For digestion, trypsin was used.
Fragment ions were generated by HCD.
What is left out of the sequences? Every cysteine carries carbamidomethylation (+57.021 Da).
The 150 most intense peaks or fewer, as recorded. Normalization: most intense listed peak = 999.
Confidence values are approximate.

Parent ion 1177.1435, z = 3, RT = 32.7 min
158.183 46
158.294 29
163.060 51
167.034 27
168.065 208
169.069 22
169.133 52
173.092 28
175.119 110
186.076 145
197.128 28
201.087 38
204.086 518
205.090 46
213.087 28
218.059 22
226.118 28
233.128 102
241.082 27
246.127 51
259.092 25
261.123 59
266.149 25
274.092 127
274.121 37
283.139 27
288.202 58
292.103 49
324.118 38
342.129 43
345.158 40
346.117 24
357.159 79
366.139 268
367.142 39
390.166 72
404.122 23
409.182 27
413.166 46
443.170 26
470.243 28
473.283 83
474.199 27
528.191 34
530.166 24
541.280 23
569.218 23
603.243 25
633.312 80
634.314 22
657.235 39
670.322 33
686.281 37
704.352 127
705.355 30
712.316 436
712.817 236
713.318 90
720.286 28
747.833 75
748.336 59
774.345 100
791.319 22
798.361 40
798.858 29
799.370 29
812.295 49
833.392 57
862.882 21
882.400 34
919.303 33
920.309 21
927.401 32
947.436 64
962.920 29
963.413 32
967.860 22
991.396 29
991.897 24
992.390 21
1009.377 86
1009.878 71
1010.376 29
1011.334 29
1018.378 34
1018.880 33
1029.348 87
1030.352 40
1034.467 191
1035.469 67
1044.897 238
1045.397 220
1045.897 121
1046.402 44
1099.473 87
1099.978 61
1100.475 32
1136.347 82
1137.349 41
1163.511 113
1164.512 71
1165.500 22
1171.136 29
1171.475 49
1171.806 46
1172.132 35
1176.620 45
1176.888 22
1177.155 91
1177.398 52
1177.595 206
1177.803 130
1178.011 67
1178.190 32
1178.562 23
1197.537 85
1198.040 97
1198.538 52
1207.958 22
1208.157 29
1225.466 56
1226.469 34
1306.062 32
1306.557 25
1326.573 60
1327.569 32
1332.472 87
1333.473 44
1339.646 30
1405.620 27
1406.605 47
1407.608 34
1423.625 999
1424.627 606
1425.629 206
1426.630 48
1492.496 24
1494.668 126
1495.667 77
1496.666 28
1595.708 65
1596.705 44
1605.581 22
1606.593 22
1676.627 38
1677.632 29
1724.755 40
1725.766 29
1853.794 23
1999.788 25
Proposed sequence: GCGEGCGP[Oxidation]QGCPVCLAEETAPYESNEACGQLR, probability 0.70
Measured neutral mass: 3528.409 Da
Assigned peaks: 169.133 is int PV-CO; 173.092 is int TA; 175.119 is y1; 197.128 is int PV; 201.087 is int AE; 218.059 is b2; 233.128 is int PY-CO; 241.082 is int EE-H2O; 246.127 is int CL-CO; 259.092 is int EE; 261.123 is int PY; 274.121 is int CL; 288.202 is y2; 345.158 is int CLA; 346.117 is int QGC; 357.159 is int CPV; 390.166 is int PYE; 404.122 is b4; 443.170 is int QGCP; 470.243 is int PVCL; 473.283 is y4; 474.199 is int CLAE; 541.280 is int PVCLA; 633.312 is y5; 634.314 is y5 isotope; 670.322 is int PVCLAE; 704.352 is y6; 705.355 is y6 isotope; 712.316 is y12++; 712.817 is y12++ isotope; 713.318 is y12++ 2nd isotope; 720.286 is int PYESNE; 747.833 is y13++; 748.336 is y13++ isotope; 798.361 is y14++; 798.858 is y14++ isotope; 833.392 is y7; 862.882 is y15++; 919.303 is b9; 920.309 is b9 isotope; 927.401 is y16++; 947.436 is y8; 962.920 is y17++; 963.413 is y17++ isotope; 1034.467 is y9; 1035.469 is y9 isotope; 1099.473 is y19++; 1099.978 is y19++ isotope; 1100.475 is y19++ 2nd isotope; 1136.347 is b11; 1137.349 is b11 isotope; 1163.511 is y10; 1164.512 is y10 isotope; 1171.136 is precursor-H2O+++; 1171.475 is precursor-H2O+++ isotope; 1171.806 is precursor-H2O+++ 2nd isotope; 1172.132 is precursor-H2O+++ 3rd isotope; 1197.537 is y21++; 1198.040 is y21++ isotope; 1198.538 is y21++ 2nd isotope; 1306.062 is y23++; 1306.557 is y23++ isotope; 1326.573 is y11; 1327.569 is y11 isotope; 1332.472 is b13; 1333.473 is b13 isotope; 1405.620 is y12-H2O; 1406.605 is y12-NH3; 1407.608 is y12-NH3 isotope; 1423.625 is y12; 1424.627 is y12 isotope; 1425.629 is y12 2nd isotope; 1426.630 is y12 3rd isotope; 1492.496 is b14; 1494.668 is y13; 1495.667 is y13 isotope; 1496.666 is y13 2nd isotope; 1595.708 is y14; 1596.705 is y14 isotope; 1605.581 is b15; 1606.593 is b15 isotope; 1676.627 is b16; 1677.632 is b16 isotope; 1724.755 is y15; 1725.766 is y15 isotope; 1853.794 is y16